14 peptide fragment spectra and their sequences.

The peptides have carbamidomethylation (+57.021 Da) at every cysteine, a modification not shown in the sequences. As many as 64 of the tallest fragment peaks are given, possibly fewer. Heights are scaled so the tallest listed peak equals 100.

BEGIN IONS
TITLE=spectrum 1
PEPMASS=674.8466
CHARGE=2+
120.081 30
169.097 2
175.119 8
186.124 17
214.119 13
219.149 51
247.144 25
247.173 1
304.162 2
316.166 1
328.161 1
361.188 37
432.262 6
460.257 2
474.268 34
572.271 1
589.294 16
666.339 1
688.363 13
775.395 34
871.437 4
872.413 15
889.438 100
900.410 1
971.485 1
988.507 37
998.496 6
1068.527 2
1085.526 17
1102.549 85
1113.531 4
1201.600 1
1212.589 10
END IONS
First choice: FVNVNSVDGLER (confidence 99%)
Marked peaks:
175.119  y1
304.162  y2
474.268  y4
589.294  y5
688.363  y6
775.395  y7
889.438  y8
988.507  y9
1102.549  y10
247.144  b2
361.188  b3
460.257  b4
572.271  y5-NH3
872.413  y8-NH3
971.485  y9-NH3
1085.526  y10-NH3
219.149  a2
432.262  a4
666.339  prec-NH3^2
186.124  int VN-CO
214.119  int VN
328.161  int NVN
120.081  imm F

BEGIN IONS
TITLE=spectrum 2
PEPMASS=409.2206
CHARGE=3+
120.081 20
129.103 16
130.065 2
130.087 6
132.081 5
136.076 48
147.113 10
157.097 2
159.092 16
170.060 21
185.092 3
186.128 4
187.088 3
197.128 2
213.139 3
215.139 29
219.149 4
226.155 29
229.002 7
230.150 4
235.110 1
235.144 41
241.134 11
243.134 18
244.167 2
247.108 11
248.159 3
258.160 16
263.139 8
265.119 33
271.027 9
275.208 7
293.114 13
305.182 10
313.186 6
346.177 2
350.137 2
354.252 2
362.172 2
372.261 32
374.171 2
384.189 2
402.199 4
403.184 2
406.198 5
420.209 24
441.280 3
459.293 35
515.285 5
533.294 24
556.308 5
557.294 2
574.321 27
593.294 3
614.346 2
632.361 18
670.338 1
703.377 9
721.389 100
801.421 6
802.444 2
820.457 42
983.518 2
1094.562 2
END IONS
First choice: IEYVFDSPKK (confidence 99%)
Marked peaks:
147.113  y1
275.208  y2
372.261  y3
459.293  y4
230.150  y4^2
574.321  y5
721.389  y6
820.457  y7
983.518  y8
243.134  b2
406.198  b3
129.103  y1-H2O
130.087  y1-NH3
354.252  y3-H2O
441.280  y4-H2O
556.308  y5-H2O
557.294  y5-NH3
703.377  y6-H2O
802.444  y7-H2O
1094.562  y9-H2O
215.139  a2
157.097  int SP-CO
185.092  int SP
226.155  int PK
235.144  int YV-CO
263.139  int YV
265.119  int EY-CO
293.114  int EY
313.186  int SPK
350.137  int FDS
362.172  int VFD
120.081  imm F
136.076  imm Y

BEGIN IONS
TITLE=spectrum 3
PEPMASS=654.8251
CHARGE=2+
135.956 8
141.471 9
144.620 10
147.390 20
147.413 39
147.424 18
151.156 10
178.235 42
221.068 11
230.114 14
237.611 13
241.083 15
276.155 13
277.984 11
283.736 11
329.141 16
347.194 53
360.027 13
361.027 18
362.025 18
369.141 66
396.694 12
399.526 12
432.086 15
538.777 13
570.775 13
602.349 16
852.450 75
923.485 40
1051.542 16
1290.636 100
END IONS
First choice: QEQASYAAIAEK (confidence 99%)
Marked peaks:
276.155  y2
347.194  y3
602.349  y6
852.450  y8
923.485  y9
1051.542  y10
241.083  b2-NH3
369.141  b3-NH3
230.114  a2

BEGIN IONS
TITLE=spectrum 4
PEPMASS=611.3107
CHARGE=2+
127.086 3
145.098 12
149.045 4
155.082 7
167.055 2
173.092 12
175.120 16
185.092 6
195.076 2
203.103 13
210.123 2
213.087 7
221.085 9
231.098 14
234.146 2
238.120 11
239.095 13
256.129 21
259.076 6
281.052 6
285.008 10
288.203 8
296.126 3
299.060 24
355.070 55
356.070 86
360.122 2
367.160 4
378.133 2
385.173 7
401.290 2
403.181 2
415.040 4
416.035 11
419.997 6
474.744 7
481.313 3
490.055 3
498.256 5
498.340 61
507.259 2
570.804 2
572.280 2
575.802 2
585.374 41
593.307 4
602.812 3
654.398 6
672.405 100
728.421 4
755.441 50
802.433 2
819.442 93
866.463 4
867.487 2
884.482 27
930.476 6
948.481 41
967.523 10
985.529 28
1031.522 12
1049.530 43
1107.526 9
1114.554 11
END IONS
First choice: ATTEM(+15.99)SSPLLR (confidence 99%)
Marked peaks:
175.120  y1
288.203  y2
401.290  y3
498.340  y4
585.374  y5
672.405  y6
819.442  y7
948.481  y8
474.744  y8^2
1049.530  y9
575.802  y10^2
173.092  b2
403.181  b4
481.313  y4-NH3
654.398  y6-H2O
755.441  y7-CH4SO
884.482  y8-CH4SO
930.476  y8-H2O
985.529  y9-CH4SO
1031.522  y9-H2O
155.082  b2-H2O
256.129  b3-H2O
385.173  b4-H2O
145.098  a2
185.092  int SP
203.103  int TT
213.087  int TE-H2O
231.098  int TE
360.122  int TEM(+15.99)-H2O
378.133  int TEM(+15.99)

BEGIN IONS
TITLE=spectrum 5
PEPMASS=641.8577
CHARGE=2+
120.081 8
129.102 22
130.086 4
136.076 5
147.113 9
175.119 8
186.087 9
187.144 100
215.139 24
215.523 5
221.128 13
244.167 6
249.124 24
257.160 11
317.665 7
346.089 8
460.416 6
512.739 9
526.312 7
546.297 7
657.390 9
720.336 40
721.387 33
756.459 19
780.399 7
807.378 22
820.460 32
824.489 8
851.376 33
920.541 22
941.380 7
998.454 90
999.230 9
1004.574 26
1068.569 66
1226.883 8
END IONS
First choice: TITFVSM(+15.99)LAGVK (confidence 90%)
Marked peaks:
147.113  y1
721.387  y7
820.460  y8
1068.569  y10
215.139  b2
129.102  y1-H2O
130.086  y1-NH3
657.390  y7-CH4SO
756.459  y8-CH4SO
1004.574  y10-CH4SO
187.144  a2
120.081  imm F

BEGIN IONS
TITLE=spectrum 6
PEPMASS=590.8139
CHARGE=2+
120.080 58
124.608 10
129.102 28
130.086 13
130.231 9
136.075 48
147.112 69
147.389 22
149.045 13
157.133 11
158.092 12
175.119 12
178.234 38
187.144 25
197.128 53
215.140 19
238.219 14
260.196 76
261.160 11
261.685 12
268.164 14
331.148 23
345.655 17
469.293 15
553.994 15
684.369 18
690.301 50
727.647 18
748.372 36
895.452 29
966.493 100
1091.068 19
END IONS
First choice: LTAFSTENGIK (confidence 99%)
Marked peaks:
147.112  y1
260.196  y2
748.372  y7
895.452  y8
966.493  y9
215.140  b2
129.102  y1-H2O
130.086  y1-NH3
197.128  b2-H2O
268.164  b3-H2O
187.144  a2
120.080  imm F

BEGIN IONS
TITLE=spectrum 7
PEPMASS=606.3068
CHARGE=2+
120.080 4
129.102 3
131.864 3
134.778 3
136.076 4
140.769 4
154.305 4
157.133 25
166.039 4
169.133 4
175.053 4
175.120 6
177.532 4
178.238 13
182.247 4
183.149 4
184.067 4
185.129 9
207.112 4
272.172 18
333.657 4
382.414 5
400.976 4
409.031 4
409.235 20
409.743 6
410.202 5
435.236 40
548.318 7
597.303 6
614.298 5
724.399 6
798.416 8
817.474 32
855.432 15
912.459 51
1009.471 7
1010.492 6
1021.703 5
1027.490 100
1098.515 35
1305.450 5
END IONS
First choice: LADGGSYIPYR (confidence 99%)
Marked peaks:
175.120  y1
435.236  y3
548.318  y4
798.416  y6
855.432  y7
912.459  y8
1027.490  y9
1098.515  y10
185.129  b2
1009.471  y9-H2O
157.133  a2
597.303  prec-H2O^2
136.076  imm Y

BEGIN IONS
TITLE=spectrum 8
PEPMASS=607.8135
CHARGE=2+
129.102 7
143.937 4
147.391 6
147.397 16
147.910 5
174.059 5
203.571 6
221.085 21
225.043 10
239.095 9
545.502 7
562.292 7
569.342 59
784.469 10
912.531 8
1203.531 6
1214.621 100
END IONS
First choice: (+42.01)-MEQSKPISPR (confidence 90%)
Marked peaks:
569.342  y5
784.469  y7
912.531  y8
174.059  b1
1214.621  prec

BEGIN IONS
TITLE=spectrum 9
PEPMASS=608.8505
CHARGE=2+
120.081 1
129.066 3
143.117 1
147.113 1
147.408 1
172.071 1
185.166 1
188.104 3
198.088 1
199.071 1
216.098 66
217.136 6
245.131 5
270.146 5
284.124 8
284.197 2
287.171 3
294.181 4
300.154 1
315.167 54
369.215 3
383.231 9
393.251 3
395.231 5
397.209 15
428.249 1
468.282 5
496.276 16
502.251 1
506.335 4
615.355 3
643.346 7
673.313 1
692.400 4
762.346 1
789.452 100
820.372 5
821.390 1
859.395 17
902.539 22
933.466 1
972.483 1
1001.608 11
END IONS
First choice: TNVIPGELVFK (confidence 99%)
Marked peaks:
147.113  y1
294.181  y2
393.251  y3
506.335  y4
692.400  y6
789.452  y7
395.231  y7^2
902.539  y8
1001.608  y9
216.098  b2
315.167  b3
428.249  b4
198.088  b2-H2O
199.071  b2-NH3
188.104  a2
287.171  a3
284.124  int PGE
300.154  int GEL
397.209  int IPGE
496.276  int PGELV
643.346  int PGELVF
120.081  imm F

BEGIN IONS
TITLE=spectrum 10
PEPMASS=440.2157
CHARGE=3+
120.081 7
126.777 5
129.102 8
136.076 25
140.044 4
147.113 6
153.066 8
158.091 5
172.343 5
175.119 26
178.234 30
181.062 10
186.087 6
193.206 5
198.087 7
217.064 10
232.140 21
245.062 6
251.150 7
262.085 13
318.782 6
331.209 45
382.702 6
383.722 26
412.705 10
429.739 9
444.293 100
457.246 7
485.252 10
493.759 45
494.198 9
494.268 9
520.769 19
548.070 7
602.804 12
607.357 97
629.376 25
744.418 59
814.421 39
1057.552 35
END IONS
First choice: M(+15.99)NAGANHYIVGR (confidence 99%)
Marked peaks:
175.119  y1
232.140  y2
331.209  y3
444.293  y4
607.357  y5
744.418  y6
493.759  y9^2
1057.552  y10
262.085  b2
158.091  y1-NH3
485.252  y9-NH3^2
520.769  y10-NH3^2
198.087  b2-CH4SO
245.062  b2-NH3
186.087  int NA
136.076  imm Y

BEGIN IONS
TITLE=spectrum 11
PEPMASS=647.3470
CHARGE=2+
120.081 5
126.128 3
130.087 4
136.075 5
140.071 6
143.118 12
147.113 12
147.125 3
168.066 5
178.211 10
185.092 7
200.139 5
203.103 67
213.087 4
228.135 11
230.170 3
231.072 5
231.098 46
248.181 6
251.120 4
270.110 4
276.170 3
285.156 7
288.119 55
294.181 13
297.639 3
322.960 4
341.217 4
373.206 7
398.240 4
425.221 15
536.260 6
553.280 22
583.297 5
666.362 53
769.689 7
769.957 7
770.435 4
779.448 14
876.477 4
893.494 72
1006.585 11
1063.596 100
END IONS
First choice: TEGINILQMFK (confidence 99%)
Marked peaks:
147.113  y1
294.181  y2
425.221  y3
553.280  y4
666.362  y5
779.448  y6
893.494  y7
1063.596  y9
231.098  b2
288.119  b3
130.087  y1-NH3
276.170  y2-H2O
213.087  b2-H2O
270.110  b3-H2O
203.103  a2
200.139  int IN-CO
228.135  int IN
285.156  int GIN
341.217  int INI
398.240  int GINI
120.081  imm F

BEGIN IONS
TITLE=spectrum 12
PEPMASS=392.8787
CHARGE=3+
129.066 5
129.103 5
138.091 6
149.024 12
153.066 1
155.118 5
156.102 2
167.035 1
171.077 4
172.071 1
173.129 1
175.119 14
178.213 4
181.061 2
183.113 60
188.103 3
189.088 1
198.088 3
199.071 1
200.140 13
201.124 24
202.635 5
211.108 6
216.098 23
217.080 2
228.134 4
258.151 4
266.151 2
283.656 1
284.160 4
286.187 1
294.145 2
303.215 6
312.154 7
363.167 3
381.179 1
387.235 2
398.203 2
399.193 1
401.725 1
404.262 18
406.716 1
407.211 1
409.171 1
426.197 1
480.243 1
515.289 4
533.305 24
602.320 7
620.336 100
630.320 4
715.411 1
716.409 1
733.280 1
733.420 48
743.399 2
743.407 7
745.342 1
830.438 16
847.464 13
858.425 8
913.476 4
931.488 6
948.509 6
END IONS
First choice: EVTNLSETKR (confidence 99%)
Marked peaks:
175.119  y1
303.215  y2
404.262  y3
202.635  y3^2
533.305  y4
620.336  y5
733.420  y6
847.464  y7
948.509  y8
286.187  y2-NH3
387.235  y3-NH3
515.289  y4-H2O
258.151  y4-H2O^2
602.320  y5-H2O
715.411  y6-H2O
830.438  y7-NH3
931.488  y8-NH3
211.108  b2-H2O
312.154  b3-H2O
426.197  b4-H2O
201.124  a2
188.103  int TN-CO
189.088  int SE-CO
198.088  int TN-H2O
199.071  int SE-H2O
200.140  int NL-CO
216.098  int TN
217.080  int SE
228.134  int NL

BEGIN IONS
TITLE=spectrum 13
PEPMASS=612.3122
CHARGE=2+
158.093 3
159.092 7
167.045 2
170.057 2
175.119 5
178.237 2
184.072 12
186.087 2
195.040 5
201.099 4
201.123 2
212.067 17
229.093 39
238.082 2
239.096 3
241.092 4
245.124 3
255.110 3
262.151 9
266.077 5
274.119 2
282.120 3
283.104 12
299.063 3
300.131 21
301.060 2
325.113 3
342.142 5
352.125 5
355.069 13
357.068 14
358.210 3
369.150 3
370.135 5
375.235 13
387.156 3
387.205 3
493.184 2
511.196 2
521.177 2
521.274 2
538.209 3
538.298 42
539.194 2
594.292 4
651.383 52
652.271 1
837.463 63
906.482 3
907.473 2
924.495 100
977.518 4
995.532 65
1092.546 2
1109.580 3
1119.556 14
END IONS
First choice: NNASWLYLSR (confidence 99%)
Marked peaks:
175.119  y1
262.151  y2
375.235  y3
538.298  y4
651.383  y5
837.463  y6
924.495  y7
995.532  y8
1109.580  y9
229.093  b2
300.131  b3
158.093  y1-NH3
245.124  y2-NH3
358.210  y3-NH3
521.274  y4-NH3
906.482  y7-H2O
907.473  y7-NH3
977.518  y8-H2O
1092.546  y9-NH3
212.067  b2-NH3
282.120  b3-H2O
283.104  b3-NH3
369.150  b4-H2O
370.135  b4-NH3
201.099  a2
186.087  int NA
201.123  int LS
274.119  int SW
387.205  int SWL
159.092  imm W

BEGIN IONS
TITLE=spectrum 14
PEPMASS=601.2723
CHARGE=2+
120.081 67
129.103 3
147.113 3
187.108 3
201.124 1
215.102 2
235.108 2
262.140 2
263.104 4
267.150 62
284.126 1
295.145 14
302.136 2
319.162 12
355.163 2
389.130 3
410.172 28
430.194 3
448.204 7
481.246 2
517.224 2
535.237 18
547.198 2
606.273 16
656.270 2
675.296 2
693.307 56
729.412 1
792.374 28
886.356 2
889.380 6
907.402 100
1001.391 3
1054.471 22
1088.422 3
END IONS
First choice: FFDVSASEGDK (confidence 99%)
Marked peaks:
147.113  y1
262.140  y2
319.162  y3
448.204  y4
535.237  y5
606.273  y6
693.307  y7
792.374  y8
907.402  y9
1054.471  y10
295.145  b2
410.172  b3
129.103  y1-H2O
302.136  y3-NH3
430.194  y4-H2O
517.224  y5-H2O
675.296  y7-H2O
267.150  a2
187.108  int VS
215.102  int DV
235.108  int FD-CO
263.104  int FD
389.130  int SEGD
120.081  imm F

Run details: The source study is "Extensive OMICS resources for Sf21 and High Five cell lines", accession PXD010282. Species in the dataset: Spodoptera frugiperda and Trichoplusia ni. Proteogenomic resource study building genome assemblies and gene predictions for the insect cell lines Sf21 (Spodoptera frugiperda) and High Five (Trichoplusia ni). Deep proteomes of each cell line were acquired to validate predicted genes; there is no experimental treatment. Proteolytic enzyme: trypsin. The peak lists were processed by MaxQuant, which moves fragments of known charge to their 1+ m/z.